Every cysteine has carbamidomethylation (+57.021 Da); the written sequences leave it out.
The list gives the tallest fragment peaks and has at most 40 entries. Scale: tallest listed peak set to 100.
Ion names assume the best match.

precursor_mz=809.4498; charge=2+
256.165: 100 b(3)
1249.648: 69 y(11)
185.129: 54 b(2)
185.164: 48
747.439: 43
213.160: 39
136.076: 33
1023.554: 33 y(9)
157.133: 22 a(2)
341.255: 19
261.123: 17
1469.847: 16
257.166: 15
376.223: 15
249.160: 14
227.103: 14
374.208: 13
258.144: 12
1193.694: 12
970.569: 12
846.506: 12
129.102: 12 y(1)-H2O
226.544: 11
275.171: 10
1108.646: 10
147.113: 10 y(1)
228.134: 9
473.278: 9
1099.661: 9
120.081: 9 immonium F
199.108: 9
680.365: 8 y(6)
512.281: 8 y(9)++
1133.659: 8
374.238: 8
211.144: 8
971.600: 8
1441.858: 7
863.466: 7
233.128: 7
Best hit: IAAIPEPFVTMTLSK
Confidence: strong, 90%
PTMs: none | Monoisotopic mass: 1616.8848 Da | Matched intensity: 41% | Bonds covered: 6 of 14 | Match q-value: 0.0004 | Species: Fervidobacterium pennivorans
Probably co-isolated: IVYINVIRQPVSSIVPYIVQK/3 at m/z 810.15, with b(2) 213.16, y(2) 275.17, y(3) 374.24, b(3) 376.22, y(6) 747.44, y(7) 846.51, b(8) 971.60, b(9) 1099.66, y(10) 1133.66, b(13) 1469.85

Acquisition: Species sampled: Fervidobacterium pennivorans DSM 9078. Recorded for this sample: strain: DSM 9078; genome: CP003260. Proteins were cut into peptides with trypsin. Spectra from Orbitrap Exploris 480.